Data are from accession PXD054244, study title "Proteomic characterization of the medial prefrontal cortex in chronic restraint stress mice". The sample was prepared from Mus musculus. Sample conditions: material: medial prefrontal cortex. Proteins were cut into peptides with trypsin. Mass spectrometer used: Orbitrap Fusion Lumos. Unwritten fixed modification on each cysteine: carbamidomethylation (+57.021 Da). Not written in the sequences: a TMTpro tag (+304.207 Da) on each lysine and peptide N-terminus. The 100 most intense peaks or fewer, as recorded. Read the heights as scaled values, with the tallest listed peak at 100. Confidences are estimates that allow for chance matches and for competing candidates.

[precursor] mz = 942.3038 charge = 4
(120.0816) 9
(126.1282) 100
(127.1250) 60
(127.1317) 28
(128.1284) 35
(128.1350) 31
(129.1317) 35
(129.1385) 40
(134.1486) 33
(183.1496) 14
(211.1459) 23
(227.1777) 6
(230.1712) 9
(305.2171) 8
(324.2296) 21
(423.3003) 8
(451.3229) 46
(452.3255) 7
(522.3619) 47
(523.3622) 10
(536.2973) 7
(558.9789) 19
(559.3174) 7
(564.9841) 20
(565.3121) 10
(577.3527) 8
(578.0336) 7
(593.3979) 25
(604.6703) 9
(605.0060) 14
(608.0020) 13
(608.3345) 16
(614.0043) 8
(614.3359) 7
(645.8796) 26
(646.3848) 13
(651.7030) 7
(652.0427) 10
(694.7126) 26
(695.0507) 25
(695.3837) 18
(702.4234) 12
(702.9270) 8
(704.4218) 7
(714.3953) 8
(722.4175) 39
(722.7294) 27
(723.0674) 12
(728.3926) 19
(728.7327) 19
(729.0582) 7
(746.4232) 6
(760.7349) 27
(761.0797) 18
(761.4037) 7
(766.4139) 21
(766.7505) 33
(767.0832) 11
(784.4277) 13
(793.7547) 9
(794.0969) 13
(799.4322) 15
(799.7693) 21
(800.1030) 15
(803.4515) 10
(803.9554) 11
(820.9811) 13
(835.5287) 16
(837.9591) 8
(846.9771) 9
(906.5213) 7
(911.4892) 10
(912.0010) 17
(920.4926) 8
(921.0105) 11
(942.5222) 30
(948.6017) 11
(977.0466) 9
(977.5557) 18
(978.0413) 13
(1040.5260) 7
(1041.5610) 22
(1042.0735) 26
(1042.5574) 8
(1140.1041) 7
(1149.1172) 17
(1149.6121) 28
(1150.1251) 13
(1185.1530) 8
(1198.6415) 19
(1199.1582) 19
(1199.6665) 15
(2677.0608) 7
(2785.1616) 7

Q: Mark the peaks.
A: 451.3229 is y1 +K, 522.3619 is y2 +A, 593.3979 is y3 +A, 835.5287 is y5 +IE, 948.6017 is y6 +L, 577.3527 is b5²⁺, 645.8796 is b6²⁺ +H, 702.4234 is b7²⁺ +I, 803.4515 is b9²⁺ +SD, 846.9771 is b10²⁺ +S, 564.9841 is b10³⁺, 920.4926 is b11²⁺ +F, 614.0043 is b11³⁺, 977.0466 is b12²⁺ +L, 651.7030 is b12³⁺, 1041.5610 is b13²⁺ +E, 694.7126 is b13³⁺, 728.3926 is b14³⁺ +T, 1149.1172 is b15²⁺ +N, 766.4139 is b15³⁺, 1198.6415 is b16²⁺ +V, 799.4322 is b16³⁺, 704.4218 is y4-H2O, 837.9591 is b10-H2O²⁺, 911.4892 is b11-H2O²⁺, 912.0010 is b11-NH3²⁺, 1140.1041 is b15-H2O²⁺, 183.1496 is int. PL-CO, 211.1459 is int. PL, 227.1777 is int. LL, 324.2296 is int. PLL, 423.3003 is int. VPLL, 120.0816 is immonium F, 305.2171 is tag ion, 126.1282 is reporter ion, 127.1250 is reporter ion, 127.1317 is reporter ion, 128.1284 is reporter ion, 128.1350 is reporter ion, 129.1317 is reporter ion, 129.1385 is reporter ion, 134.1486 is reporter ion, 452.3255 is y1 M+1, 523.3622 is y2 M+1, 614.3359 is b11³⁺ M+1, 646.3848 is b6²⁺ M+1, 652.0427 is b12³⁺ M+1, 695.0507 is b13³⁺ M+1, 695.3837 is b13³⁺ M+2, 702.9270 is b7²⁺ M+1, 728.7327 is b14³⁺ M+1, 766.7505 is b15³⁺ M+1, 767.0832 is b15³⁺ M+2, 799.7693 is b16³⁺ M+1, 800.1030 is b16³⁺ M+2, 803.9554 is b9²⁺ M+1, 977.5557 is b12²⁺ M+1, 1149.6121 is b15²⁺ M+1

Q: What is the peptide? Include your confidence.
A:
* KAVMDHISDSFLETNVPLLVLIEAAK (confidence 0.99)

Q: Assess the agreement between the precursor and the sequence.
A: +7.7 ppm, based on a calculated m/z of 942.2966.

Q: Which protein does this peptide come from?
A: Catenin alpha-2 (Ctnna2, Q61301), residues 382 to 407.

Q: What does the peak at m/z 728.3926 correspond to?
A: The signal at m/z 728.3926 corresponds to b14³⁺, namely the first 14 residues (KAVMDHISDSFLET), charge 3+.